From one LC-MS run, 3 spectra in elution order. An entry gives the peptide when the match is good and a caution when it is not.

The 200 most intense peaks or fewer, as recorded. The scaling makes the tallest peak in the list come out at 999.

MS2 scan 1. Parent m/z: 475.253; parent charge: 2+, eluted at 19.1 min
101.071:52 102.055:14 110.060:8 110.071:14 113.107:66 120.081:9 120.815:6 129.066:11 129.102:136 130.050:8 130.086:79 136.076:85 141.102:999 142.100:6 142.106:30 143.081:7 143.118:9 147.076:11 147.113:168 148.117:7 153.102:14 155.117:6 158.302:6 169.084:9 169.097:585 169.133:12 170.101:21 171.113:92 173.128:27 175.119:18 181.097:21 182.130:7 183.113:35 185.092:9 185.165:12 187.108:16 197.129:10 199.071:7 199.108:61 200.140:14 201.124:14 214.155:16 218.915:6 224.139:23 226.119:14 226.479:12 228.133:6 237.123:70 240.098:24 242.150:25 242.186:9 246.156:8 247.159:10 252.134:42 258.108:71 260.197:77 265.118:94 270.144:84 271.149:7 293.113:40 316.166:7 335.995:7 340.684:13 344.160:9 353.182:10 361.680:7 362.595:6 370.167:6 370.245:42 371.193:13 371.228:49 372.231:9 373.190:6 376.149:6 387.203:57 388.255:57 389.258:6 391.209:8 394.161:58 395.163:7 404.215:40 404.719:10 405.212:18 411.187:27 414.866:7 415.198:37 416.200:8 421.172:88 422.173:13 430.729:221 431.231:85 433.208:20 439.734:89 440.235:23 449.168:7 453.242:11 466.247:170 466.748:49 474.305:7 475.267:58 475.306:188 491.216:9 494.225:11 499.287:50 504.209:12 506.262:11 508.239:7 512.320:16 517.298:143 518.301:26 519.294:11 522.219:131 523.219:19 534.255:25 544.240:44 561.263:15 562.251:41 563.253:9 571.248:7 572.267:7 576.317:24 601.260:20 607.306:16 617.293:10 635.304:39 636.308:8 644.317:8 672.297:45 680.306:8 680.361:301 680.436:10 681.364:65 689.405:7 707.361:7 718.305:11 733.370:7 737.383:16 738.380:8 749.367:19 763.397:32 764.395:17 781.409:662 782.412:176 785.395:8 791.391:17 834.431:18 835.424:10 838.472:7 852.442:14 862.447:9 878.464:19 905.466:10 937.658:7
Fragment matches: 141.10 is a2+, 781.41 is y6+, 169.10 is b2+, 680.36 is y5+, 782.41 is y6+ isotope, 466.25 is precursor-H2O++, 147.11 is y1+, 517.30 is y4+, 129.10 is y1-H2O+, 522.22 is internal TYEQ, 265.12 is internal TY, 421.17 is internal YEQ, 136.08 is immonium Y, 270.14 is b3+, 130.09 is y1-NH3+, 260.20 is y2+, 258.11 is internal EQ, 237.12 is internal TY-CO, 681.36 is y5+ isotope, 394.16 is internal TYE, 388.26 is y3+, 101.07 is immonium Q, 499.29 is y4-H2O+, 371.23 is y3-NH3+, 466.75 is precursor-H2O++ isotope, 672.30 is b6-H2O+, 544.24 is b5-H2O+, 252.13 is b3-H2O+, 370.25 is y3-H2O+, 562.25 is b5+, 293.11 is internal YE, 415.20 is b4-H2O+, 763.40 is y6-H2O+, 142.11 is a2+ isotope, 518.30 is y4+ isotope, 534.26 is a5+, 242.15 is a3+, 240.10 is internal EQ-H2O, 170.10 is b2+ isotope, 433.21 is b4+, 523.22 is internal TYEQ isotope, 834.43 is y7-H2O+, 405.21 is a4+, 764.40 is y6-H2O+ isotope, 852.44 is y7+, 102.06 is immonium E, 340.68 is y5++, 422.17 is internal YEQ isotope, 371.19 is internal EQI, 353.18 is internal EQI-H2O, 835.42 is y7-NH3+, 372.23 is y3-NH3+ isotope, 242.19 is y2-H2O+, 563.25 is b5+ isotope, 416.20 is b4-H2O+ isotope, 391.21 is y6++, 395.16 is internal TYE isotope, 148.12 is y1+ isotope, 271.15 is b3+ isotope, 376.15 is internal TYE-H2O, 389.26 is y3+ isotope
Peptide call: [Delta:H(2)C(2)]-AATYEQIK
Probability: 80%

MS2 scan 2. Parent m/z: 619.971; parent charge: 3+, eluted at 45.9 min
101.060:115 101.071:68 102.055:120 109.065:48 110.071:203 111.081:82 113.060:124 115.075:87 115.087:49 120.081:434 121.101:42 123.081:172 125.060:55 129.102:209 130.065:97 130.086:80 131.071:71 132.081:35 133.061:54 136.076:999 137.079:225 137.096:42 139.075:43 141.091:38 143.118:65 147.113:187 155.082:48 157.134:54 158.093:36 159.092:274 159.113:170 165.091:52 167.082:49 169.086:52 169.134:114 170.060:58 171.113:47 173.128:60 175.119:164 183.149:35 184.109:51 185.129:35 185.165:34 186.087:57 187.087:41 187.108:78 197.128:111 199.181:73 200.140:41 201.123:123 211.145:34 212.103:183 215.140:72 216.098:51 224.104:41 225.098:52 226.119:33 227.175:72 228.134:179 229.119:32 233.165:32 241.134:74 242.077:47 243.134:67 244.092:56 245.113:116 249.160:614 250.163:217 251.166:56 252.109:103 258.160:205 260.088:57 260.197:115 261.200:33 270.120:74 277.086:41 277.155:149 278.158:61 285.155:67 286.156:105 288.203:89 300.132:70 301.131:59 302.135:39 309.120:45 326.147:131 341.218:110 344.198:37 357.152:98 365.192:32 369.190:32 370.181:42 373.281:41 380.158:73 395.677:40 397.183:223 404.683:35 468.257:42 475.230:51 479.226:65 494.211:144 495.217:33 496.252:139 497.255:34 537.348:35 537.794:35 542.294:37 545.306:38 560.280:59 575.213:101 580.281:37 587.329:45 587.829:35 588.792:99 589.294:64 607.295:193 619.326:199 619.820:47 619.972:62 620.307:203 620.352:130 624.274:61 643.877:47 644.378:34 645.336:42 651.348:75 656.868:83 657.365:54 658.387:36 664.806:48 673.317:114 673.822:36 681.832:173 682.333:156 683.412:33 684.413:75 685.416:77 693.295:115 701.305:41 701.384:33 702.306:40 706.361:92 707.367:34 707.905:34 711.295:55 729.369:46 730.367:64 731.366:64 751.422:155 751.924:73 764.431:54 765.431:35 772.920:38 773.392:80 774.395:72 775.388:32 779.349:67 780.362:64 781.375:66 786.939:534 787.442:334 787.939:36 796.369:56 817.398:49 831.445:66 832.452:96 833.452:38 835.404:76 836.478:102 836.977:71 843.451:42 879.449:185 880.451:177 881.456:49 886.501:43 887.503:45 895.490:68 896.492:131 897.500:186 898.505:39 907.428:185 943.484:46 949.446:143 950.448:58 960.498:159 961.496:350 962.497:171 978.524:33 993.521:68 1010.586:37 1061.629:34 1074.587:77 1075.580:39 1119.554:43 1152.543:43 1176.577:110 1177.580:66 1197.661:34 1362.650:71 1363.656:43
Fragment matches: 159.09 is immonium W, 397.18 is b4+, 110.07 is immonium H, 607.30 is y5+, 212.10 is b2+, 228.13 is internal GGL, 681.83 is y12++, 682.33 is y12++ isotope, 494.21 is y4+, 949.45 is y8+, 496.25 is b5+, 326.15 is b3+, 102.06 is immonium E, 673.32 is y12-NH3++, 1176.58 is y11+, 252.11 is y2-H2O+, 588.79 is y11++, 357.15 is y3+, 706.36 is y6+, 835.40 is y7+, 270.12 is y2+, 380.16 is b4-NH3+, 1362.65 is y12+, 300.13 is internal NNA, 779.35 is b8-NH3+, 285.16 is internal NAV, 1177.58 is y11+ isotope, 479.23 is b5-NH3+, 589.29 is y11++ isotope, 619.97 is precursor+++, 301.13 is internal WGG, 560.28 is y10++, 950.45 is y8+ isotope, 796.37 is b8+, 133.06 is y1+, 475.23 is y8++, 184.11 is a2+, 817.40 is y7-H2O+, 309.12 is b3-NH3+, 1363.66 is y12+ isotope, 1152.54 is b11+, 1119.55 is y10+, 468.26 is a5+, 580.28 is y11-NH3++, 673.82 is y12-NH3++ isotope, 707.37 is y6+ isotope, 497.26 is b5+ isotope, 495.22 is y4+ isotope, 369.19 is a4+
Peptide call: PNNAVWGGLNEVLHSHN
Probability: 99%
Molecular formula: C81H120N26O25
Source protein: 2,3,4,5-tetrahydropyridine-2,6-dicarboxylate N-succinyltransferase (dapD, A0ABY3GXL8)
Stretches of unproven order: P1-N2

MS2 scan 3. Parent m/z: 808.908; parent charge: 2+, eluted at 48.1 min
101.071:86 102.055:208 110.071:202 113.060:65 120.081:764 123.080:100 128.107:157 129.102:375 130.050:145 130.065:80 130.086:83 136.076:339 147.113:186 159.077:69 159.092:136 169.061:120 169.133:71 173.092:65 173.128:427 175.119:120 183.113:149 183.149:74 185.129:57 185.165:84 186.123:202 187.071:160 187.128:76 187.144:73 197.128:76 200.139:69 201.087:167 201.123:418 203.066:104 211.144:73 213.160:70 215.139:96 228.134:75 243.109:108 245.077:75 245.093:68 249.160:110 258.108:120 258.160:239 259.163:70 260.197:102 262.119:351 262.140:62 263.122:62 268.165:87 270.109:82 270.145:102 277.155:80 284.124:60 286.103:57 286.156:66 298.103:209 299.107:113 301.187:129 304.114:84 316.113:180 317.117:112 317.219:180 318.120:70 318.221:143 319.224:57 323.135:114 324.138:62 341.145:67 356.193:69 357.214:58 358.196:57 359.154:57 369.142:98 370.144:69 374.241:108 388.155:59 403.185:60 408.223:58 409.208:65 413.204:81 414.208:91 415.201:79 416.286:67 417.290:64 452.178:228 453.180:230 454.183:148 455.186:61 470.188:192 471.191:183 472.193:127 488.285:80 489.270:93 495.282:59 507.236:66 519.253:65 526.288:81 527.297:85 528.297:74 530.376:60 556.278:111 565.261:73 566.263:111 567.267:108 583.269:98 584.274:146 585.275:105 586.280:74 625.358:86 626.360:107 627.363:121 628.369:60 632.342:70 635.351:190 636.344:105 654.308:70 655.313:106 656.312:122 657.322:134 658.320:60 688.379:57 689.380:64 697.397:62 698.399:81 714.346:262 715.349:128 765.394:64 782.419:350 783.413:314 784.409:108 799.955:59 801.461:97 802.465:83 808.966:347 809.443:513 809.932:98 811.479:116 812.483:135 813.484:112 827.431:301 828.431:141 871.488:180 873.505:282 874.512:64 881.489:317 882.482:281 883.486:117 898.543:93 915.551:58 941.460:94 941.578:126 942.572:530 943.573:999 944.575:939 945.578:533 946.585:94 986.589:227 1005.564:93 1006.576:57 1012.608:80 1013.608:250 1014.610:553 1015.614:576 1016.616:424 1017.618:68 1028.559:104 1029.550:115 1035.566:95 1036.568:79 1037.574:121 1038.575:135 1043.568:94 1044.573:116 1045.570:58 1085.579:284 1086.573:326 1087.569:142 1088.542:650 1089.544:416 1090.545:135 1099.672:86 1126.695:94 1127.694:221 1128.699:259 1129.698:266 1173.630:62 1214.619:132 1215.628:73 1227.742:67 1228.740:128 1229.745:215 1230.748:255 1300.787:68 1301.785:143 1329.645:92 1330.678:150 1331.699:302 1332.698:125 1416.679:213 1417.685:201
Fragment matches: 120.08 is immonium F, 173.13 is a2+, 201.12 is b2+, 129.10 is y1-H2O+, 782.42 is y6+, 1086.57 is y9+ isotope, 881.49 is y7+, 1085.58 is y9+, 1416.68 is y12+, 1417.69 is y12+ isotope, 635.35 is y5+, 147.11 is y1+, 183.11 is b2-H2O+, 1087.57 is y9+ 2nd isotope, 1214.62 is y10+, 374.24 is y3+, 1028.56 is y8+, 270.15 is b3-H2O+, 260.20 is y2+, 1329.65 is y11+, 304.11 is internal TSD, 130.09 is y1-NH3+, 488.29 is y4+, 1215.63 is y10+ isotope, 765.39 is y6-NH3+, 403.19 is b4+, 357.21 is y3-NH3+, 286.10 is internal TSD-H2O
Peptide call: VTSDQ[Deamidated]GFVFFNNLK
Probability: 90%
Molecular formula: C75H109N17O23
Stretches of unproven order: V1-T2

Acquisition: The peptides come from proteins digested with trypsin. Data were collected with HCD fragmentation on Orbitrap Exploris 480.